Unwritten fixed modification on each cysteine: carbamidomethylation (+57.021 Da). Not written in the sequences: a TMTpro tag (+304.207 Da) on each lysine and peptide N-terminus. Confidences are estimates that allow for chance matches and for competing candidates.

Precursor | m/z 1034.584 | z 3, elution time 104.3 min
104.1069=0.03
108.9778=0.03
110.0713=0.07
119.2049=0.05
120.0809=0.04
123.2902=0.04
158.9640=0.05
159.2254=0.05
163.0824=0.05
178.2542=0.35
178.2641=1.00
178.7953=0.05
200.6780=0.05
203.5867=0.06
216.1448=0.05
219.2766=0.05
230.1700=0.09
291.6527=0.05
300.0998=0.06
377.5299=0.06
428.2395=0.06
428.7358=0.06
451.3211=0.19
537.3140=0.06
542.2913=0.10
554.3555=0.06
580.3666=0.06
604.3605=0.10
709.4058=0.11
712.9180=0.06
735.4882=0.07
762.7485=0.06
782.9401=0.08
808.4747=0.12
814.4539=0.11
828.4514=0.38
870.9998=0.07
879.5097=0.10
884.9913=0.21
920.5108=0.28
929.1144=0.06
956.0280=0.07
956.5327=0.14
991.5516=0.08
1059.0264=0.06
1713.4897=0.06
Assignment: QKLEETSACLAAALQAVEEK [confident]
PTMs: only the fixed ones; Elemental formula: C116[13C]21H232N28[15N]6O43S; Calculated mass: 3100.7260 Da; Intensity explained: 37%; Backbone bonds with an ion: 12 of 19; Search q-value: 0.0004; Protein match: Caskin-1 (Caskin1, Q6P9K8); Precursor neutral mass: 3100.730 Da; Residues whose order the peaks leave open: Q1-E4, E5-S7, A8-C9, L14-Q15
Labelled peaks: b9++ at 828.4514; b11++ at 920.5108; b10++ at 884.9913; y1 at 451.3211; b12++ M+1 at 956.5327; y4 at 808.4747; y3 at 709.4058; y5 at 879.5097; b13++ at 991.5516; b12++ at 956.0280; b7++ at 712.9180; y2 at 580.3666; b4++ at 554.3555

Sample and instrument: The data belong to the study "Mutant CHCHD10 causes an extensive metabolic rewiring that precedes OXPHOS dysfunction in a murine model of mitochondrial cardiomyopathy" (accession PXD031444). The origin of the sample is Mus musculus. Sample conditions: material: heart. The proteins had been digested by trypsin. Run on Orbitrap Fusion Lumos, fragmented with HCD.